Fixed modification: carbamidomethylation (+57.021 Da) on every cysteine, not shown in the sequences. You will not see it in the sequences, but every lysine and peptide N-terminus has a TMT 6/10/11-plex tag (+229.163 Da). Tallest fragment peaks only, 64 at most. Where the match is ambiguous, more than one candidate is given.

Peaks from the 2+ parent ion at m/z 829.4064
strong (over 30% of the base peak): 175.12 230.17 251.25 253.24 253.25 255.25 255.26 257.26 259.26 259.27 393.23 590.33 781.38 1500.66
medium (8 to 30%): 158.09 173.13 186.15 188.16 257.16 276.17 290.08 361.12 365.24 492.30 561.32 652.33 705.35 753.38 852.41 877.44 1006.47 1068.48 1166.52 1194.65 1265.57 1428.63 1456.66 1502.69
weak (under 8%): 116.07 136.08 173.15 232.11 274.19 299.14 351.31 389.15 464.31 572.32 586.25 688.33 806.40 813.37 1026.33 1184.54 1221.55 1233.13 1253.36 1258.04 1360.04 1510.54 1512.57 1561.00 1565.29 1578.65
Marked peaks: 175.12 (y1+ +R) | 274.19 (y2+ +V) | 590.33 (y6+) | 705.35 (y7+ +D) | 806.40 (y8+ +T) | 877.44 (y9+ +A) | 1006.47 (y10+ +E) | 1166.52 (y11+ +C) | 393.23 (b1+ +Y) | 492.30 (b2+ +V) | 652.33 (b3+ +C) | 781.38 (b4+ +E) | 852.41 (b5+ +A) | 1068.48 (b7+ +TD) | 158.09 (y1-NH3+) | 257.16 (y2-NH3+) | 572.32 (y6-H2O+) | 688.33 (y7-NH3+) | 365.24 (a1+) | 464.31 (a2+) | 753.38 (a4+) | 361.12 (internal CEA) | 389.15 (internal VCE) | 136.08 (imm(Y)) | 230.17 (cleaved tag)
Likeliest peptide: YVCEATDGSATVR - almost certain
Modified residues: only the fixed ones
Calculated monoisotopic mass: 1656.7980 Da
Error: +0.1 ppm
Bonds covered: 9 of 12
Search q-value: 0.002
Source protein: Ig-like domain-containing protein (MGAL_10B077175, A0A8B6EIJ7)
Location: 90-102
Organism: Mytilus galloprovincialis
Precursor neutral mass: 1656.798 Da
Termini: one end was not made by the enzyme
Order taken from the database: G8-T11

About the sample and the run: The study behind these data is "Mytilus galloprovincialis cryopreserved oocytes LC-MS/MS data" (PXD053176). The biological source of the sample is Mytilus galloprovincialis. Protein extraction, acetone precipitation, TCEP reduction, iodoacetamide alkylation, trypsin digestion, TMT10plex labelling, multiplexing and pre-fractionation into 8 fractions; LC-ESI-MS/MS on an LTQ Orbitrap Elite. Sample conditions: material: oocytes; multiplexed conditions: seawater control, DMSO 1.5 M, ethylene glycol 1.5 M, each cryoprotectant with flash freezing or monitored slow freezing; fraction: 2. The protease used was trypsin. Note that the instrument was LTQ Orbitrap Elite.